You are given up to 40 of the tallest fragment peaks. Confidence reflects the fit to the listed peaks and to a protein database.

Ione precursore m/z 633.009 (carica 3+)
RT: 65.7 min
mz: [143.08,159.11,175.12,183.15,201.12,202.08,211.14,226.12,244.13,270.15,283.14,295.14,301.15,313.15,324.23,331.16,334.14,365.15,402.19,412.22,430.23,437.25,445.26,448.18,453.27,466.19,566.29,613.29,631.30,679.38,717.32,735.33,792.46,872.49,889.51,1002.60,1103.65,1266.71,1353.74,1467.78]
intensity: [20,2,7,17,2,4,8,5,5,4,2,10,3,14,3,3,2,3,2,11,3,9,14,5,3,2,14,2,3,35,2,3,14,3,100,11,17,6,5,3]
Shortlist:
  [Carbamyl]-VTSVNSYTLPILEYVR 0.85
Mods: carbamylation on the N-terminus
Formula: C86H137N21O27
Theoretical neutral mass: 1895.9993 Da
Share of listed intensity explained: 91%
Measured neutral mass: 1896.005 Da
Ion assignments: b1 143.08, y1 175.12, internal LP-28 183.15, internal NS 202.08, internal LP 211.14, b2-18 226.12, b2 244.13, internal SVN-18 283.14, internal SVN 301.15, b3-18 313.15, internal LPI 324.23, b3 331.16, internal NSY 365.15, b4-18 412.22, b4 430.23, y3 437.25, y7^2 445.26, internal PILE 453.27, internal NSYT 466.19, y4 566.29, b6-18 613.29, b6 631.30, y5 679.38, y6 792.46, y7-17 872.49, y7 889.51, y8 1002.60, y9 1103.65, y10 1266.71, y11 1353.74, y12 1467.78

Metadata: The sample originates from Arabidopsis thaliana. The peptides result from digestion with trypsin. MS/MS on Q Exactive HF, fragmentation by HCD.